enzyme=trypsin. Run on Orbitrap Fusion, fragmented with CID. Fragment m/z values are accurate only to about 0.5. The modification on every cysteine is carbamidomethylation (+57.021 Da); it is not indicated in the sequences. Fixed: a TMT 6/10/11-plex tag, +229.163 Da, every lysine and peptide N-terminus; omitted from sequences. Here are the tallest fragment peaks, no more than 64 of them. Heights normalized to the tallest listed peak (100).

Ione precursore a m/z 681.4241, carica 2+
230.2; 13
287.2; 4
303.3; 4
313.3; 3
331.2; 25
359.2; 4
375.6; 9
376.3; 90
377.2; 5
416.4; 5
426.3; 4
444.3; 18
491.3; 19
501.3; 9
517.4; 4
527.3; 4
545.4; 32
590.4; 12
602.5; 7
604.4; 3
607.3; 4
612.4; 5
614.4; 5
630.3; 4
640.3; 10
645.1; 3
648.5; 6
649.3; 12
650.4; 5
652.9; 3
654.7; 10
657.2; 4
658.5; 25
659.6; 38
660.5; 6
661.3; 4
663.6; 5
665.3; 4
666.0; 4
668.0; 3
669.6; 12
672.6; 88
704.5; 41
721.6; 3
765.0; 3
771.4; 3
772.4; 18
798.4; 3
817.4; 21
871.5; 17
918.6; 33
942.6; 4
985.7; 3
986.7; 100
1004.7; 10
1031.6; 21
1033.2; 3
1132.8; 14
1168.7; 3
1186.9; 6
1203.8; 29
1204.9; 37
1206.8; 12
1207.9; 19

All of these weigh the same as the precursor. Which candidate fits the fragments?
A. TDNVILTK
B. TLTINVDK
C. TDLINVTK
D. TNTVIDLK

B, peptide TLTINVDK. For the b and y ions, the match counts are 7 for A, 14 for B, 5 for C and 7 for D.

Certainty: confident, 99%
Explained peaks: 303.3 is a1, 331.2 is b1, 359.2 is y1-NH3, 376.3 is y1, 377.2 is y1 iso1, 416.4 is a2, 426.3 is b2-H2O, 444.3 is b2, 491.3 is y2, 517.4 is a3, 527.3 is b3-H2O, 545.4 is b3, 590.4 is y3, 658.5 is b4, 672.6 is p-H2O 2+, 704.5 is y4, 772.4 is b5, 817.4 is y5, 871.5 is b6, 918.6 is y6, 986.7 is b7, 1031.6 is y7